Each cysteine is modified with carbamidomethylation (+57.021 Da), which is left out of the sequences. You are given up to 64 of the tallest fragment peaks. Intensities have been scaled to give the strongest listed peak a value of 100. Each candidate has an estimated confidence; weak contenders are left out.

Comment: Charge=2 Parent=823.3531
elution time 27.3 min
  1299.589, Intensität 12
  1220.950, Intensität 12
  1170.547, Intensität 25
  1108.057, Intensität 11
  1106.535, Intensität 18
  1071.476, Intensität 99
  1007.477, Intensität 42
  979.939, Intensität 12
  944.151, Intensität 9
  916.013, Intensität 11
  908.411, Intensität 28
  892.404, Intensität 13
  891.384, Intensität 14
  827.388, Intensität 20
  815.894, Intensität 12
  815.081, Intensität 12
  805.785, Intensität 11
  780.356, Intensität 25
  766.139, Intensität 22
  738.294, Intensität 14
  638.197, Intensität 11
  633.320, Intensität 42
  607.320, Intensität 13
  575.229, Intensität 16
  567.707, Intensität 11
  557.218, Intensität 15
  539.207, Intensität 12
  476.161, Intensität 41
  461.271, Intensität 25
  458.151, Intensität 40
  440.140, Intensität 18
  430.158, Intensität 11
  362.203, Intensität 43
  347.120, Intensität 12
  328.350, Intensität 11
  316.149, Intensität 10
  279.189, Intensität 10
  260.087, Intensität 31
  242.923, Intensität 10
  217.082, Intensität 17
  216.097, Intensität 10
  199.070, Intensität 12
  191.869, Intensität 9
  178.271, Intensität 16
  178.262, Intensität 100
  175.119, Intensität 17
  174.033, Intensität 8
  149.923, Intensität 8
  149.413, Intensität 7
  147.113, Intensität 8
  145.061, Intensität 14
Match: SGDSEVYQM[Oxidation]GDVSQK
How sure: 99%
Not ruled out: nothing close
Elemental formula: C66H104N18O29S
Theoretical neutral mass: 1644.6937 Da
Backbone bonds with an ion: 11 of 14
Neutral mass: 1644.692 Da
Residues the ladder does not order: S1-G2, G10-D11, S13-Q14
Ion assignments:
- b2, 145.061
- y1, 147.113
- int. SE-18, 199.070
- int. SQ, 216.097
- int. SE, 217.082
- b3, 260.087
- int. SEV, 316.149
- b4, 347.120
- y3, 362.203
- b5-18, 458.151
- y4, 461.271
- b5, 476.161
- b6-18, 557.218
- b6, 575.229
- y6, 633.320
- b7, 738.294
- y7, 780.356
- y8-17, 891.384
- y8, 908.411
- y9-64, 1007.477
- y9, 1071.476
- y10, 1170.547
- y11, 1299.589

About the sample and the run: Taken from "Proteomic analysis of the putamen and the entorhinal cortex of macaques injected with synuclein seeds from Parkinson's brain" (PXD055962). Baboons were injected in the striatum with small or large alpha-synuclein proteopathic seeds purified from Parkinson's disease brains to study prion-like spreading in primates. Proteomics of the putamen (local) and entorhinal cortex (distant) was performed to assess temporal and spatial responses to seed injection. Recorded for this sample: organism: Papio (baboon). Digested with trypsin. Mass spectrometer Orbitrap Fusion Lumos, fragmentation HCD.